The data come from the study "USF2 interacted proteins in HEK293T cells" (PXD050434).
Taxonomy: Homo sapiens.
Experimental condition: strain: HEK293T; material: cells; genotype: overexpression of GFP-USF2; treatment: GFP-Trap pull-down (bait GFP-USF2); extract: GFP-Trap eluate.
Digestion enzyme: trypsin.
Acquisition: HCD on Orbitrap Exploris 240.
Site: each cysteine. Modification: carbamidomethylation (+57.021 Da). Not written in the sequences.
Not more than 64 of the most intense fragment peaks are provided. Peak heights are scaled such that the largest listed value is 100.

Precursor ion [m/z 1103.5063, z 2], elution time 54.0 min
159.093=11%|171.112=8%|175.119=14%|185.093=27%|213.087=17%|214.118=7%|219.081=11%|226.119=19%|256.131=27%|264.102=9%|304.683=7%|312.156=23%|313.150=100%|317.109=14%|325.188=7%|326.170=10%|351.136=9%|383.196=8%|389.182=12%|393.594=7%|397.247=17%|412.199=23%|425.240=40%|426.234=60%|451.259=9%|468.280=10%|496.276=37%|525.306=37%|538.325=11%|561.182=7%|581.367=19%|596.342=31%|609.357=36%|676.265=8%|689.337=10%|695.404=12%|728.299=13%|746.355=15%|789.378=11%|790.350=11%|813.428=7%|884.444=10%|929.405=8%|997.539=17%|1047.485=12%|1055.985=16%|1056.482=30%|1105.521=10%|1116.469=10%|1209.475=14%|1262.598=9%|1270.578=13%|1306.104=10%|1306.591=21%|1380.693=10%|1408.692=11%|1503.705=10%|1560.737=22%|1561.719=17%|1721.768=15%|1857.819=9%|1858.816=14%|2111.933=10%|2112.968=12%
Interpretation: LPDVLAPQYPWQSNDMSMN (probable, 90%)
Modifications: none
Error: +5.0 ppm
Intensity explained: 18%
Bonds covered: 7 of 18
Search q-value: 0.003
Neutral mass: 2204.998 Da
Residues the ladder does not order: L1-D3, P7-Y9, P10-M16, M18-N19
What each peak is: 159.093 immonium W, 264.102 y(2), 326.170 b(3), 351.136 y(3), 397.247 a(4), 425.240 b(4), 538.325 b(5), 581.367 a(6), 609.357 b(6), 997.539 b(9), 1209.475 y(10)